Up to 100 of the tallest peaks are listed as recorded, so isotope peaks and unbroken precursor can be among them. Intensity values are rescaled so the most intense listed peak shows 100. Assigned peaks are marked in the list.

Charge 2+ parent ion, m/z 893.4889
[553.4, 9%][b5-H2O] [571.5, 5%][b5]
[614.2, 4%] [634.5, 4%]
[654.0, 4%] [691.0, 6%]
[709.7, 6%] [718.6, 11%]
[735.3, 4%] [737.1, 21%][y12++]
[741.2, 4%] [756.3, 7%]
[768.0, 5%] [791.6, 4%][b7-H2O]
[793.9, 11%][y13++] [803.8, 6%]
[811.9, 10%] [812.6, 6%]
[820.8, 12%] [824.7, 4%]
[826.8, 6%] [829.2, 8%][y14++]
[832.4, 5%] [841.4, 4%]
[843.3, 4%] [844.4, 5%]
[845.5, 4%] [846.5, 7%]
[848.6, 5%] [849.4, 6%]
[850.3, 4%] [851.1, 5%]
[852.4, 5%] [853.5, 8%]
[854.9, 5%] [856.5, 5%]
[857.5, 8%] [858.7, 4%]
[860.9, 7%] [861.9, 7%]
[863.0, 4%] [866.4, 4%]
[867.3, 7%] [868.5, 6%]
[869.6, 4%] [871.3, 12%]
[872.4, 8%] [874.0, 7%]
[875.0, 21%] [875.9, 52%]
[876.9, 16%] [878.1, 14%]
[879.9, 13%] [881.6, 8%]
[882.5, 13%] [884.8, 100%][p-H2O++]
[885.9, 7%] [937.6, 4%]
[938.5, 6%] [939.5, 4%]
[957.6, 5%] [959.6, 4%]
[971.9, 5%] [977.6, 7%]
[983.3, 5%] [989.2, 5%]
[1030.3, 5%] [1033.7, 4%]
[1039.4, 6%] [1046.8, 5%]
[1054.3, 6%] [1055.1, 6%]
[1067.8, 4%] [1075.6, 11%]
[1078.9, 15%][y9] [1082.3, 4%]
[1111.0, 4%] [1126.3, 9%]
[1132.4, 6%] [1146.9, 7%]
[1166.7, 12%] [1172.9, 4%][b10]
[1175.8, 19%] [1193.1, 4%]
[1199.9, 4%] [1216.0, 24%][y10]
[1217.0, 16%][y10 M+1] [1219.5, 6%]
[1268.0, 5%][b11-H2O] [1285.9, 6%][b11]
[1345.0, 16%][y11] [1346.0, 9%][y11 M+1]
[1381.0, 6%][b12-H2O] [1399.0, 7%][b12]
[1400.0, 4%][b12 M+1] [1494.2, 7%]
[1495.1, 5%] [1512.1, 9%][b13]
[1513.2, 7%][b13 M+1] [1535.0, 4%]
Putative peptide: EAIKEHTESFLLLQK 0.99
Chemical formula: C81H132N20O25
Calculated monoisotopic mass: 1784.9672 Da
Mass error: -2.2 ppm
Cleavages seen: 10 of 14
Protein's organism: Selaginella moellendorffii
Order taken from the database: T7-F10, Q14-K15

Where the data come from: The analysed material came from Selaginella moellendorffii. Experimental condition: run type: fraction series; material: green tissue; extract: native protein extract, size exclusion chromatography; fraction: SEC fraction 20. Cleavage enzyme: trypsin. What were the spectra measured on? Orbitrap Fusion Lumos. Fragment tolerance: 0.5 m/z.